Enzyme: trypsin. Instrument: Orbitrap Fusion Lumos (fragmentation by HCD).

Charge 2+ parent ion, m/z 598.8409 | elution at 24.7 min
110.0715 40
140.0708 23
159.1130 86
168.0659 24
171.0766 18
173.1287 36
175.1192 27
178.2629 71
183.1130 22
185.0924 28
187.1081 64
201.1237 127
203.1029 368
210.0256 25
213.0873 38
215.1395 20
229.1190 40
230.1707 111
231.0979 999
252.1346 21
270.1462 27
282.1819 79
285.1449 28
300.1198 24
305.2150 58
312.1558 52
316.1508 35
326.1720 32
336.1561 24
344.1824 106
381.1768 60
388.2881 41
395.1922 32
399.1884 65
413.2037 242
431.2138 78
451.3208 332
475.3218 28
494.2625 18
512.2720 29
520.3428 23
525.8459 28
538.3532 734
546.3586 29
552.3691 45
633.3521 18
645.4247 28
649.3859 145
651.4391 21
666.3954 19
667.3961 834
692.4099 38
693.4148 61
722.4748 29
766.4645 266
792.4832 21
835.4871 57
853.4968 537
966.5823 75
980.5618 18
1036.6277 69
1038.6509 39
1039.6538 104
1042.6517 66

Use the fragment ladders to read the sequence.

The precursor sits at m/z 598.8409 with charge 2+, so the neutral mass is 1195.667 Da.

y series, read from the C-terminus, beginning at water plus a proton (19.018):
y1 451.3208: +432.3030 = K(+304.21)
y2 538.3532: +87.0324 = S
y3 667.3961: +129.0429 = E
y4 766.4645: +99.0684 = V
y5 853.4968: +87.0323 = S
y6 966.5823: +113.0855 = L/I
Subtracting the last y ion from MH+: 230.09 = maybe E + T, or M + V; order not shown

In the b series, reading runs from the N-terminus and begins at a proton (1.007):
b2 231.0979: +230.0906 = maybe E + T, or M + V; order not shown
b3 344.1824: +113.0845 = L/I
b4 431.2138: +87.0314 = S

From these steps alone: [gap 230.0906]LSVESK(+304.21). L stands for leucine or isoleucine, which have the same mass.

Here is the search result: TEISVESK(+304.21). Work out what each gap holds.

TE weighs 230.090, for the gap of 230.0906.
Whole peptide: calculated 1195.662 Da, measured 1195.667.

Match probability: 99%
Ions assigned: 159.1130 -> int SV-CO, 173.1287 -> int IS-CO, 183.1130 -> int IS-H2O, 187.1081 -> int SV, 201.1237 -> int IS, 203.1029 -> a2, 213.0873 -> b2-H2O, 229.1190 -> int VE, 231.0979 -> b2, 305.2150 -> intact tag, 316.1508 -> int SVE, 326.1720 -> b3-H2O, 344.1824 -> b3, 413.2037 -> b4-H2O, 431.2138 -> b4, 451.3208 -> y1, 512.2720 -> b5-H2O, 520.3428 -> y2-H2O, 538.3532 -> y2, 649.3859 -> y3-H2O, 667.3961 -> y3, 766.4645 -> y4, 835.4871 -> y5-H2O, 853.4968 -> y5, 966.5823 -> y6